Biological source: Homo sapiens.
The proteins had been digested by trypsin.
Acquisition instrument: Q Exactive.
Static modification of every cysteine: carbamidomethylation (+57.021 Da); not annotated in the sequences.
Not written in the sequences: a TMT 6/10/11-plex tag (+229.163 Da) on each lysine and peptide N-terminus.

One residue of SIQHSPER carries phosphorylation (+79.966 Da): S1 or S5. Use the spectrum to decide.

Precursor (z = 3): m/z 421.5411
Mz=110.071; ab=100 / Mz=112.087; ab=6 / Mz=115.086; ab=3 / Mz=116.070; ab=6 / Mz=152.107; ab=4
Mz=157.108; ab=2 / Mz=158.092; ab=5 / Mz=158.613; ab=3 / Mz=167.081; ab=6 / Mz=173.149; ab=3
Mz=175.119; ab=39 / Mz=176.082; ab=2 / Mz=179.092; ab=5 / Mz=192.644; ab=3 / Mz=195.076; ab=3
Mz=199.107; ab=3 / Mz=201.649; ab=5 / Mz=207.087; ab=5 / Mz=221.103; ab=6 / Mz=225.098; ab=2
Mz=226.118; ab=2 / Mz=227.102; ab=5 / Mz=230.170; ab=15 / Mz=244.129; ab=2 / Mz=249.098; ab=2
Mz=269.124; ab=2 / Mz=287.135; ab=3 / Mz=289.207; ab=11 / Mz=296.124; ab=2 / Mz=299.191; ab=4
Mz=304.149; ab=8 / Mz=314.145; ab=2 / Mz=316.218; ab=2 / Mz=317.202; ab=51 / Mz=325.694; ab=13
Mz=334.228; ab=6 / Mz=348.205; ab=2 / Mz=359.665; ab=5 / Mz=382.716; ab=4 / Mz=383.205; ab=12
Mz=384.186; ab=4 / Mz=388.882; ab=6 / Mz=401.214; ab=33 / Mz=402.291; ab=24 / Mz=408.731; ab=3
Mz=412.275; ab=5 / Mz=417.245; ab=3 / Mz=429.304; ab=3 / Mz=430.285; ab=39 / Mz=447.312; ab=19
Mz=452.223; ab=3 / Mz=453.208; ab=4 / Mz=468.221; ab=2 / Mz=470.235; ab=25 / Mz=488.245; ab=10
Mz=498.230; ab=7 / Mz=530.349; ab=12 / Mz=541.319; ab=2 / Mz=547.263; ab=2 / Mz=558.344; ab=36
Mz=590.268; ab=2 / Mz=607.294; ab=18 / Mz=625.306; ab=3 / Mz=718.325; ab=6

The modified site is S5, giving SIQHS[Phospho]PER. S5 fits b1 at 317.202, b2 at 430.285 and b3 at 558.344; the alternative, S1, fails to.

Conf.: 0.99
Fragment annotation: 110.071 (immonium H); 112.087 (immonium R-NH3); 157.108 (y1-H2O); 158.092 (y1-NH3); 175.119 (y1); 199.107 (internal PE-CO); 227.102 (internal PE); 230.170 (intact tag); 287.135 (y2-NH3); 289.207 (a1); 304.149 (y5-H3PO4^2); 317.202 (b1); 348.205 (b4^2); 382.716 (b5-H3PO4^2); 383.205 (y3-H2O); 384.186 (y3-NH3); 388.882 (precursor-H3PO4^3); 401.214 (y3); 402.291 (a2); 412.275 (b2-H2O); 430.285 (b2); 470.235 (y4-H3PO4); 530.349 (a3); 541.319 (b3-NH3); 558.344 (b3); 607.294 (y5-H3PO4)